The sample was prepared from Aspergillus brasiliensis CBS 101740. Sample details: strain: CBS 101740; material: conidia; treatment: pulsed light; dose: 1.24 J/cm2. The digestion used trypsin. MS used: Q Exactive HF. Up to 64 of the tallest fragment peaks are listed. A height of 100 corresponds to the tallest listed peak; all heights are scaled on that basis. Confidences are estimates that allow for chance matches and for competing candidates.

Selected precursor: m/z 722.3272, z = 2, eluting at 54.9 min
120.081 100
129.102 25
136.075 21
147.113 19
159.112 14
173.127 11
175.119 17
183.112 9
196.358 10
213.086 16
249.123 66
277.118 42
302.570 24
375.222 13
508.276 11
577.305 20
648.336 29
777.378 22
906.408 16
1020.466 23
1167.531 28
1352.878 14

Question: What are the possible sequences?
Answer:
1) FEFNEEAMAVEK [near certain]

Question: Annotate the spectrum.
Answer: 147.113 = y1 | 375.222 = y3 | 577.305 = y5 | 648.336 = y6 | 777.378 = y7 | 1020.466 = y9 | 1167.531 = y10 | 277.118 = b2 | 129.102 = y1-18 | 249.123 = a2 | 120.081 = imm. F

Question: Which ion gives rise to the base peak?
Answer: You are looking at imm. F at m/z 120.081, which corresponds to the immonium ion of phenylalanine.